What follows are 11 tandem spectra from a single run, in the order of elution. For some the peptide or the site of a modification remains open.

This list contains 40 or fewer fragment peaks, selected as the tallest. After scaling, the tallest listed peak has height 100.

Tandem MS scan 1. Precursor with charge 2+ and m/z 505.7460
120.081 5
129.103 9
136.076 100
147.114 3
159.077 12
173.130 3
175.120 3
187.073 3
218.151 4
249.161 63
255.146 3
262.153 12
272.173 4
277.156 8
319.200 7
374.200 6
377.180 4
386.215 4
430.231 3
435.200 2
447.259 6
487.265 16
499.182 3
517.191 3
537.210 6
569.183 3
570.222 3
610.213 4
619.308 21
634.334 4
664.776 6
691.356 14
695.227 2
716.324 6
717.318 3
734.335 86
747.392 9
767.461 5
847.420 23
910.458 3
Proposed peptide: YLN(+0.98)GDQTAK
Confidence: 0.99
Peak identities: imm. Y at 136.076, y7 at 734.335, a2 at 249.161, y8 at 847.420, y6 at 619.308, y1-H2O at 129.103, b2 at 277.156, y3 at 319.200, y7-H2O at 716.324, y4 at 447.259, y2 at 218.151, y1 at 147.114, y4-NH3 at 430.231

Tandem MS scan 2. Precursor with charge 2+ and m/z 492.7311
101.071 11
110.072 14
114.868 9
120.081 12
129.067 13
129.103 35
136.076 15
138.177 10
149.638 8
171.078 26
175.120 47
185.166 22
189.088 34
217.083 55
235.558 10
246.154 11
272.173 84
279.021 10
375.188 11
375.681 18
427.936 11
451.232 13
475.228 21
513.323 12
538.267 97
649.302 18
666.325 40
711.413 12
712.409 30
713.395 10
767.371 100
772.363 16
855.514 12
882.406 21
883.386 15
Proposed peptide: TDTQSFER picked at isotope +1
Confidence: 0.99
Peak identities: y6 at 767.371, y4 at 538.267, b2 at 217.083, y1 at 175.120, y5 at 666.325, a2 at 189.088, y7 at 882.406, y6-NH3^2+ at 375.681, y5-NH3 at 649.302, y3 at 451.232, imm. F at 120.081, y6-H2O^2+ at 375.188, imm. Q at 101.071

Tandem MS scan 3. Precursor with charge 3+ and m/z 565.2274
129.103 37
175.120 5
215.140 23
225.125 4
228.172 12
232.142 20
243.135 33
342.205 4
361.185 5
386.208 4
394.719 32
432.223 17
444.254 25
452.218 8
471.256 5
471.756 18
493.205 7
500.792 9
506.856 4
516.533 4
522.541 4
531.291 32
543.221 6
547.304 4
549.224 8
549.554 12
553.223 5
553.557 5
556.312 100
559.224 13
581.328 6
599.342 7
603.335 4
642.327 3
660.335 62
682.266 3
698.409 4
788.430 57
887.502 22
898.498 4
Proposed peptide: ESPYDGGEMSHYRK and a calcium ion in place of two protons (+37.947 Da), position not fixed by the fragments
Confidence: 0.40
Peak identities: y1-H2O at 129.103, p-H2O^3+ at 559.224, y9-NH3^2+ at 543.221, y3-NH3^2+ at 225.125, y4 at 603.335, y11-NH3^2+ at 682.266

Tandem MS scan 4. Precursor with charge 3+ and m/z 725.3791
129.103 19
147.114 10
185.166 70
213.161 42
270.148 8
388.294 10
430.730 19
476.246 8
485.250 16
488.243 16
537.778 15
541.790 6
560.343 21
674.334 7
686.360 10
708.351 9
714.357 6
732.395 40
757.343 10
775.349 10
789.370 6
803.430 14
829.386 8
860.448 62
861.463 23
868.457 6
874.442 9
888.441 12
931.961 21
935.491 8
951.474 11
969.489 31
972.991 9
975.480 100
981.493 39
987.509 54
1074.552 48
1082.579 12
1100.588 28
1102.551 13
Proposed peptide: VIVDKEN(+0.98)STIVDGAGDGDKIK
Confidence: 0.90
Peak identities: y10 at 975.480, a2 at 185.166, y9 at 860.448, b9 at 987.509, y11 at 1074.552, b2 at 213.161, y7 at 732.395, y19^2+ at 981.493, b9-H2O at 969.489, b10 at 1100.588, y18^2+ at 931.961, y5 at 560.343, y1-H2O at 129.103, y9^2+ at 430.730, y10^2+ at 488.243, b9-H2O^2+ at 485.250, y11^2+ at 537.778, y8 at 803.430, b10-H2O at 1082.579, y3 at 388.294, b13^2+ at 686.360, y1 at 147.114, y17^2+ at 874.442, y19-NH3^2+ at 972.991, b8-H2O at 868.457, b10-H2O^2+ at 541.790

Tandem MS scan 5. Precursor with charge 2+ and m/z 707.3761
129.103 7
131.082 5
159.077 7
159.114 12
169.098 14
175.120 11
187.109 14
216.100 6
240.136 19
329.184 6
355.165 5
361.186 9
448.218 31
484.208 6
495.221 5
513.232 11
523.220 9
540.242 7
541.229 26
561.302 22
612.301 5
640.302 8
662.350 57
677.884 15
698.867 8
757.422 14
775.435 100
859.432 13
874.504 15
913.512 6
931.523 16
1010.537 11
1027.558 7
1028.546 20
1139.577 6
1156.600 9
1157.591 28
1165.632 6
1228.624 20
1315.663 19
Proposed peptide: VSAE(-18.01)NGVLTISGER
Confidence: 0.40
Peak identities: y7 at 775.435, y6 at 662.350, y4 at 448.218, y5 at 561.302, y10-NH3 at 1028.546, b3-H2O at 240.136, y9 at 931.523, y8 at 874.504, y7-H2O at 757.422, b2 at 187.109, b2-H2O at 169.098, a2 at 159.114, y1 at 175.120, y11 at 1156.600, y3 at 361.186, b6-NH3 at 523.220, p-NH3^2+ at 698.867, b6 at 540.242, y10-H2O at 1027.558, internal SA at 159.077, y11-NH3 at 1139.577, y9-H2O at 913.512, internal SA-CO at 131.082

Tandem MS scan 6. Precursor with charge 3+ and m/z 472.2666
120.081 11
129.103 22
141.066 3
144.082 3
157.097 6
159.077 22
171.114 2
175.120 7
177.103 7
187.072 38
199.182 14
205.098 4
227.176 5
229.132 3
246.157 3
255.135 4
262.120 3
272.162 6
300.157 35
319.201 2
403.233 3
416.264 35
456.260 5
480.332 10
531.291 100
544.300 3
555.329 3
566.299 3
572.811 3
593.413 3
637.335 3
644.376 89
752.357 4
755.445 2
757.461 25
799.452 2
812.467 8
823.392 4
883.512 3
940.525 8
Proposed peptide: GVLGFGAGSLVHTAK picked at isotope +1
Confidence: 0.90
Peak identities: b6 at 531.291, a2 at 129.103, imm. F at 120.081, y8 at 812.467, y10 at 940.525, b2 at 157.097, y4 at 456.260, internal GFG at 262.120, y11^2+ at 544.300, y9 at 883.512, y5 at 555.329, y12^2+ at 572.811, y3 at 319.201, y7 at 755.445

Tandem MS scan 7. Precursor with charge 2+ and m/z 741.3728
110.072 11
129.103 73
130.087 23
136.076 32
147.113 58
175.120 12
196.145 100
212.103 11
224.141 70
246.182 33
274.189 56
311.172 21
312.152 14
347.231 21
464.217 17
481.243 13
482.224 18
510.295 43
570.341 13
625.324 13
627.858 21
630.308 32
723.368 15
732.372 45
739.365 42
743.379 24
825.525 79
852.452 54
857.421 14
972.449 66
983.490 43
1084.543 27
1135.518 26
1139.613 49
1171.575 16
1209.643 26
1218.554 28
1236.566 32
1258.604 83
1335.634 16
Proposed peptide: not identified

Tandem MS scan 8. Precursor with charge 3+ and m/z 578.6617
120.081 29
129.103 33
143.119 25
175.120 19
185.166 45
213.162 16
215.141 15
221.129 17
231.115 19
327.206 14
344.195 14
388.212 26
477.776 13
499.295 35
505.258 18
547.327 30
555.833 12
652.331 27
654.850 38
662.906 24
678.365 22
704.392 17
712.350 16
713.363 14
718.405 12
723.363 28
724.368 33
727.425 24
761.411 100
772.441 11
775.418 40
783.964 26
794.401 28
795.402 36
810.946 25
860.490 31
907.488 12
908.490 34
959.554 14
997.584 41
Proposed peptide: IVNVGLIEVPMGTTLR + a sodium ion in place of a proton (+21.982 Da) (site open)
Confidence: 0.90
Peak identities: y14^2+ at 761.411, a2 at 185.166, y7 at 775.418, y12^2+ at 654.850, b8 at 860.490, y5 at 547.327, y7^2+ at 388.212, y15^2+ at 810.946, y6 at 678.365, y1 at 175.120, y13^2+ at 704.392, b2 at 213.162, internal TL at 215.141, b3 at 327.206, b9 at 959.554

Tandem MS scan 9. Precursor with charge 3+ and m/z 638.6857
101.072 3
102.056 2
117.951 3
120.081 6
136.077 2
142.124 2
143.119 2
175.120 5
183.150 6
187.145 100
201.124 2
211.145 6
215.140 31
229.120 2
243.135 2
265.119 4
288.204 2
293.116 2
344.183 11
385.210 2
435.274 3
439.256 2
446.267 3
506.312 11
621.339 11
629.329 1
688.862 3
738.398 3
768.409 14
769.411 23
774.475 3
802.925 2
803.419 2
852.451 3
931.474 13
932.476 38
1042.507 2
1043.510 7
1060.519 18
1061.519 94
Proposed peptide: PLVEVGGEMDLSKLPTTK
Confidence: 0.90
Peak identities: a2 at 183.150, b2 at 211.145, y13^2+ at 688.862, y16^2+ at 852.451, y4 at 446.267, y8-H2O^2+ at 435.274, y7 at 774.475, y14^2+ at 738.398, y15^2+ at 802.925, imm. E at 102.056, b4 at 439.256

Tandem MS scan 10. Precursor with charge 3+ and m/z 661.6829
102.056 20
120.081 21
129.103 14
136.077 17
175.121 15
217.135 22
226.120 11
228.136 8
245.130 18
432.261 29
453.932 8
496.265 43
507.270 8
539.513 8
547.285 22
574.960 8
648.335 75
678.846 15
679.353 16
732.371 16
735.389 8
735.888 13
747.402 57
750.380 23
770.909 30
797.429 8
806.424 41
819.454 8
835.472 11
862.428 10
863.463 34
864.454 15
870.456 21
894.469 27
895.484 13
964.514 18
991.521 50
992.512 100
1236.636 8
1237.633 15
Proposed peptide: not identified

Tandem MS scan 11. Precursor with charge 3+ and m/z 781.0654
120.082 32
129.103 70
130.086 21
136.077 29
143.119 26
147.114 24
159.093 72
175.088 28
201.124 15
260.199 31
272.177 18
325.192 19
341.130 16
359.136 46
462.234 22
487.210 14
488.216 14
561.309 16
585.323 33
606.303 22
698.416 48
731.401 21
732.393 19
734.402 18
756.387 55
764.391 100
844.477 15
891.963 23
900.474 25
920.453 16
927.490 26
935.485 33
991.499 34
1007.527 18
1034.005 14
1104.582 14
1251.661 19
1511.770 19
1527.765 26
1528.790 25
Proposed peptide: no confident match

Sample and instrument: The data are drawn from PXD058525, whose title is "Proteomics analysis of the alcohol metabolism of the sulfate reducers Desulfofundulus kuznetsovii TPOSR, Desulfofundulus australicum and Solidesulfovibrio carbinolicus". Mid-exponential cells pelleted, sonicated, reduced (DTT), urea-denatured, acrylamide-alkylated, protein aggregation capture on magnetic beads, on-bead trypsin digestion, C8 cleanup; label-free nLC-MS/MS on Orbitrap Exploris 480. Experimental condition: material: cells; genotype: wild type; treatment: electron donor: methanol; dose: 20 mM; medium: sulfate basal medium with cobalt and vitamin B12; time: mid-exponential phase. Cleaved with trypsin. Instrument and fragmentation method: Orbitrap Exploris 480, HCD.